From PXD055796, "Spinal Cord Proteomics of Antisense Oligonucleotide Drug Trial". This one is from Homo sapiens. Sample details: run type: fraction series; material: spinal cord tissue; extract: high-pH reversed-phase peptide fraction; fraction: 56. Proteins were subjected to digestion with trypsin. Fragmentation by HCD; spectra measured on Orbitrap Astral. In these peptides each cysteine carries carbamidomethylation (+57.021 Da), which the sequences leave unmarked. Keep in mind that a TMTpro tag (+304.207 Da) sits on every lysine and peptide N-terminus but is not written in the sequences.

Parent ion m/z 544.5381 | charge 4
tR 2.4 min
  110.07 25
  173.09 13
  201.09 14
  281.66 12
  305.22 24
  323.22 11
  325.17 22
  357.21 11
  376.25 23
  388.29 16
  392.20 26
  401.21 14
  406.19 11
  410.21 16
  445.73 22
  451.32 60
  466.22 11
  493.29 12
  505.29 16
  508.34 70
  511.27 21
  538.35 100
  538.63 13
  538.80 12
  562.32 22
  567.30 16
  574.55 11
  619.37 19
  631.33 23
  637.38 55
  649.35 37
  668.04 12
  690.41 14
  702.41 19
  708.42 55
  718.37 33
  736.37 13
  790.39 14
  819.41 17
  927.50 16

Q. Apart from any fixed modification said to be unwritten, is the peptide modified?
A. No, there is none to report.

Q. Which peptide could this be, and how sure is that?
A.
  AEGSSTASSGSQLAEGK, 0.99

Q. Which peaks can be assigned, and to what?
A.
* 173.09 = TA internal
* 201.09 = AE internal
* 305.22 = whole tag
* 376.25 = b1
* 451.32 = y1
* 505.29 = b2
* 508.34 = y2
* 538.80 = y8-NH3²⁺
* 562.32 = b3
* 619.37 = y3-H2O
* 631.33 = b4-H2O
* 637.38 = y3
* 649.35 = b4
* 690.41 = y4-H2O
* 708.42 = y4
* 718.37 = b5-H2O
* 736.37 = b5
* 819.41 = b6-H2O

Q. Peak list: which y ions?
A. y1, y2, y3 and y4.

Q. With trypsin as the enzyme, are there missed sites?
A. Missed sites: 0.

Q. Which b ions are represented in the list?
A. b1, b2, b3, b4 and b5.